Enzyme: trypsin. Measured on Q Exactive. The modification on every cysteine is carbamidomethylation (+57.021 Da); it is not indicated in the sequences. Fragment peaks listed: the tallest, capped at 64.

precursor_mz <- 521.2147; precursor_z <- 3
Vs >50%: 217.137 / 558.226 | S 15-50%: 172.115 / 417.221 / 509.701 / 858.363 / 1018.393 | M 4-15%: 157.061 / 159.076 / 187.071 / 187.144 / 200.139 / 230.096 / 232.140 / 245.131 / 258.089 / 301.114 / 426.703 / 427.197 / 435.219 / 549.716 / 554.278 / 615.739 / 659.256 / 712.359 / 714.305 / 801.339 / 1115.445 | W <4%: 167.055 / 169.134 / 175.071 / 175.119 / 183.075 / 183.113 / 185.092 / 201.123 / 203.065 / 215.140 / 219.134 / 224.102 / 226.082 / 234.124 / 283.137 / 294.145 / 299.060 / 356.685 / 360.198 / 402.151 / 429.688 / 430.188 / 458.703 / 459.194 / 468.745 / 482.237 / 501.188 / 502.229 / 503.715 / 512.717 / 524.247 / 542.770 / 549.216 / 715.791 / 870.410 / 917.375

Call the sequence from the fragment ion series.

The precursor appears at m/z 521.2147 with charge 3+; its neutral mass is 1560.622 Da.

y ions in order from the C-terminus, measured from water plus a proton (19.018):
y1 175.119: +156.101 = R
y2 232.140: +57.021 = G
y3 360.198: +128.058 = Q
y4 417.221: +57.023 = G
y5 554.278: +137.057 = H
y6 714.305: +160.027 = C(+57.02)
y7 801.339: +87.034 = S
y8 858.363: +57.024 = G
y9 1018.393: +160.030 = C(+57.02)
y10 1115.445: +97.052 = P
Remainder from the last y ion to MH+: 446.18 = residues not identified by this step

Partial sequence: [446.18 Da]PCGSCHGQGR.

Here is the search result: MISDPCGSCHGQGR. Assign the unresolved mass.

446.18 Da is MISD, whose residues add up to 446.184.
Total: 1560.623 Da calculated, 1560.622 Da from the precursor.

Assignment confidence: 0.99
Annotated peaks:
175.071,internal-SD-CO
175.119,y1+
183.113,internal-IS-H2O
201.123,internal-IS
203.065,internal-SD
217.137,a2+
230.096,internal-PC-CO
232.140,y2+
245.131,b2+
258.089,internal-PC
360.198,y3+
417.221,y4+
429.688,y8++
501.188,y9-NH3++
509.701,y9++
549.216,y10-H2O++
549.716,y10-NH3++
554.278,y5+
558.226,y10++
615.739,y11++
659.256,y12++
714.305,y6+
715.791,y13++
801.339,y7+
858.363,y8+
1018.393,y9+
1115.445,y10+